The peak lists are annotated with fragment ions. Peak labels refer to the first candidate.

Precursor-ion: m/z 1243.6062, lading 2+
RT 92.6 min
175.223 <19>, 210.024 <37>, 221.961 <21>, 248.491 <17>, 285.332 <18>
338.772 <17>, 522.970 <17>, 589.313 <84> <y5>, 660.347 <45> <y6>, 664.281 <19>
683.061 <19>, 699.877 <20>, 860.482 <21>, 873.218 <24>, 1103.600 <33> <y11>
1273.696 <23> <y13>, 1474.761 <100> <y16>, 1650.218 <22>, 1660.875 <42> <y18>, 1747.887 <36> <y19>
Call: SSSTSTSTSSVGGSAVAATSIAPGPYR (0.90)
Modified residues: none; Calculated monoisotopic mass: 2485.1932 Da; Explained intensity: 57%; Cleavages seen: 7 of 26; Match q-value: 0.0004; Order not shown by the fragments: S1-T8, S10-V11, G12-S14, A15-V16, A17-I21, P23-R27

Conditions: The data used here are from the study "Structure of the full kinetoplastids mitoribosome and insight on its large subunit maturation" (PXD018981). The study covers Leishmania tarentolae and Trypanosoma cruzi cruzi. Proteins were cut into peptides with trypsin. Mass spectrometer used: Q Exactive.